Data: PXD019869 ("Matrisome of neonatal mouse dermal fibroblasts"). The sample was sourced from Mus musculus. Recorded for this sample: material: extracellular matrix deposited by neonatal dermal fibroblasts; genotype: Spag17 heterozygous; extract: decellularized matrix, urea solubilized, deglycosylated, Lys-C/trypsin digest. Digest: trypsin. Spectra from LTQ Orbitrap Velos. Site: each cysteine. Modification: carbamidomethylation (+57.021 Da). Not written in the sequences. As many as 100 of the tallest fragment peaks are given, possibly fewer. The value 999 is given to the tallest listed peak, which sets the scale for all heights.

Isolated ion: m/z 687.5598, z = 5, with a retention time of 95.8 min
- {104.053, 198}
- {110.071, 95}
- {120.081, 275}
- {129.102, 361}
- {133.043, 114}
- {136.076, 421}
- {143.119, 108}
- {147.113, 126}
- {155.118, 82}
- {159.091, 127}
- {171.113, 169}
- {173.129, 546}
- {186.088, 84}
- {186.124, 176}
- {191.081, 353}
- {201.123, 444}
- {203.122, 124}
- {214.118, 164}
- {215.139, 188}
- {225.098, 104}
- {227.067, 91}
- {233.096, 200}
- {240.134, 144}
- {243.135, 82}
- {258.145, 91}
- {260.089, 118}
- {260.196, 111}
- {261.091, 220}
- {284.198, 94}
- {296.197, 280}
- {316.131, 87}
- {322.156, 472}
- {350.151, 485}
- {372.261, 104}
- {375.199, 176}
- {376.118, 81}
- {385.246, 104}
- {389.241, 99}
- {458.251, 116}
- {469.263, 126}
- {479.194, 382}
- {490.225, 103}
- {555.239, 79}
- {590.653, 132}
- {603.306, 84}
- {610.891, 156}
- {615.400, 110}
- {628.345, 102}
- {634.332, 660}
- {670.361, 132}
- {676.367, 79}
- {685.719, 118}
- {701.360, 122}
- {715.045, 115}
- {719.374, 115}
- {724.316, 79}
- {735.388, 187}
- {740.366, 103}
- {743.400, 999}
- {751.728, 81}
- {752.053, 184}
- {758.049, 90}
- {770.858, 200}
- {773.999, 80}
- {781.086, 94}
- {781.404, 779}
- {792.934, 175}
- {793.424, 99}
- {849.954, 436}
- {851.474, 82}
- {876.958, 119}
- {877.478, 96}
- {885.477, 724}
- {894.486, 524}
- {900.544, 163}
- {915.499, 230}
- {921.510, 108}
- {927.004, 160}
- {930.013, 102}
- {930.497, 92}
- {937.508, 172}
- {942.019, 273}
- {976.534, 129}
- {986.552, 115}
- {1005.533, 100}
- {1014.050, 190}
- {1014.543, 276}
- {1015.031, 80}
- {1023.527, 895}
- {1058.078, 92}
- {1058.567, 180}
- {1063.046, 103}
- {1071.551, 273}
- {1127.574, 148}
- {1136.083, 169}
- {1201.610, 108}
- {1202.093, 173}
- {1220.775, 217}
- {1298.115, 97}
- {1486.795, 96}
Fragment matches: 104.053 imm(M); 110.071 imm(H); 120.081 imm(F); 129.102 y1-18; 143.119 a2; 147.113 y1; 171.113 b2; 240.134 int. GLS-18; 258.145 int. GLS; 260.089 int. N(deam)GS; 284.198 b3; 375.199 y3; 376.118 int. MEN(deam); 490.225 y4; 590.653 y15^3; 603.306 y5; 628.345 y16^3; 676.367 y18^3; 701.360 b7-18; 719.374 b7; 740.366 y6; 743.400 y12^2; 792.934 y13^2; 849.954 y14^2; 876.958 y15-17^2; 885.477 y15^2; 915.499 b9-18; 942.019 y16^2; 976.534 y17-18^2; 1005.533 y18-17^2; 1014.050 y18^2; 1014.543 y18^2 M+1; 1063.046 y19-17^2; 1071.551 y19^2; 1127.574 y20-17^2; 1136.083 y20^2; 1201.610 y21^2
Likeliest peptide: LGLSFNSITVMEN(deam)GSLANVPHLRELHLDNNK
Certainty: 95%
PTMs: deamidation on N13
Chemical formula: C149H241N43O48S
Theoretical neutral mass: 3432.7460 Da
Precursor mass error: +4.8 ppm
Intensity explained: 37%
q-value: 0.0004
From protein: Decorin (Dcn, P28654)
Location: 245-275